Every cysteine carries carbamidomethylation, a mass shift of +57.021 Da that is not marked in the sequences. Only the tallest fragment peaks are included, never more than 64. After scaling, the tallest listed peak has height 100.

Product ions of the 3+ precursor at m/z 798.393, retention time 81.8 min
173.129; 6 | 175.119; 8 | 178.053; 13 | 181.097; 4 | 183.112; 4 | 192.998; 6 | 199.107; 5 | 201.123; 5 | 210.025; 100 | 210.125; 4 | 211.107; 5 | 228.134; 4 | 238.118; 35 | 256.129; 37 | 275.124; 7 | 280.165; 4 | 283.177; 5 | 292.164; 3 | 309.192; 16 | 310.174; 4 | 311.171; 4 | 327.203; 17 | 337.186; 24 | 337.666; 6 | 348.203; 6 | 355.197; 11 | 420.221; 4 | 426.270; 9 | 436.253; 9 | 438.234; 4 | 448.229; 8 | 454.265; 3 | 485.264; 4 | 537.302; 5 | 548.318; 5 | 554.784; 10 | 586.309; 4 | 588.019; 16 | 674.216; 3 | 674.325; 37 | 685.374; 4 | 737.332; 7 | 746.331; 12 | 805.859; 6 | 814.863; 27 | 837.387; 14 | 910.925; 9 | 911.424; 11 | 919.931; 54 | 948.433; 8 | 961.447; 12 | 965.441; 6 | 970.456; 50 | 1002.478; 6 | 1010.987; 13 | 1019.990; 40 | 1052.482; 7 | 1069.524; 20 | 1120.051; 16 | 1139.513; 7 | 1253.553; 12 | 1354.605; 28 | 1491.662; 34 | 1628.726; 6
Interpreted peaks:
y1	175.119
y3	448.229
y5	674.325
y5 2+	337.666
y6	837.387
y7	965.441
y8	1052.482
y9	1139.513
y10	1253.553
y11	1354.605
y12	1491.662
y12 2+	746.331
y13	1628.726
y13 2+	814.863
y15 2+	919.931
y16 2+	970.456
y17 2+	1019.990
y18 2+	1069.524
y19 2+	1120.051
b3	256.129
b4	355.197
b5	454.265
y12-H2O 2+	737.332
y13-H2O 2+	805.859
y15-H2O 2+	910.925
y15-NH3 2+	911.424
y16-H2O 2+	961.447
y17-H2O 2+	1010.987
b3-H2O	238.118
b4-H2O	337.186
b5-H2O	436.253
b6-H2O	537.302
a3	228.134
a4	327.203
a5	426.270
internal-TV-CO	173.129
internal-PT-H2O	181.097
internal-TV-H2O	183.112
internal-PT	199.107
internal-TV	201.123
internal-HH	275.124
internal-PLH	348.203
internal-PLHH	485.264
internal-PLHHT	586.309
Proposed peptide: GPTVVTPLHHTNSSQYPESWR
Certainty: 0.99
Modifications: none; Bonds covered: 16 of 20; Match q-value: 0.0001; Precursor neutral mass: 2392.157 Da

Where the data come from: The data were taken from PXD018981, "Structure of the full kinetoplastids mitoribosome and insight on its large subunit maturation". Species in the dataset: Leishmania tarentolae and Trypanosoma cruzi cruzi. The digesting enzyme was trypsin. Spectrometer: Q Exactive.